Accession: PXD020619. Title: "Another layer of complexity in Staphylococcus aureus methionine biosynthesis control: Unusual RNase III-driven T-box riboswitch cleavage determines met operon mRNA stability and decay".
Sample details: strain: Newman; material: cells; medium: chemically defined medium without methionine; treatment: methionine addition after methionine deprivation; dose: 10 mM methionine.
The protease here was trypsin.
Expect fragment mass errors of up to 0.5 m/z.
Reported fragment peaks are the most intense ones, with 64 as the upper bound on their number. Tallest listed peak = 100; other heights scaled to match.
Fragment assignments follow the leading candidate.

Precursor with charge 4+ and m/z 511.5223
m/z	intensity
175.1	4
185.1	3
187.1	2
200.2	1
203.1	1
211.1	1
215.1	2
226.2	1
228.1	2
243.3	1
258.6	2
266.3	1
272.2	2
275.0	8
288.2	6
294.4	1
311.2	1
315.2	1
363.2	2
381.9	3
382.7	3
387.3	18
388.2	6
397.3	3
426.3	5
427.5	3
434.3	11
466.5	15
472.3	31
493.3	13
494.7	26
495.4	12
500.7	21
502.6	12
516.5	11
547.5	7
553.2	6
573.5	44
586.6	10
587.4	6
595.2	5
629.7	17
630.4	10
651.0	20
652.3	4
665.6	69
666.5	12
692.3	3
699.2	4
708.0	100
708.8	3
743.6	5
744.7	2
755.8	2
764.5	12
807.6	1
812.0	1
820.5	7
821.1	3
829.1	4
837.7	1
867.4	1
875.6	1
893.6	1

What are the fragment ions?
175.1 [y1]; 288.2 [y2]; 387.3 [y3]; 516.5 [y4]; 629.7 [y5]; 743.6 [y6]; 651.0 [b11++]; 434.3 [b11+++]; 708.0 [b12++]; 764.5 [b13++]; 829.1 [b14++]; 388.2 [y3 M+1]; 744.7 [y6 M+1]

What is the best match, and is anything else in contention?
IDHYLGKDMVQNIEVLR
Probability: 0.99

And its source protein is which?
Glucose-6-phosphate 1-dehydrogenase (zwf, A0A0H3KGM7), residues 180 to 196.

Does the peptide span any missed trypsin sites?
1: after K7.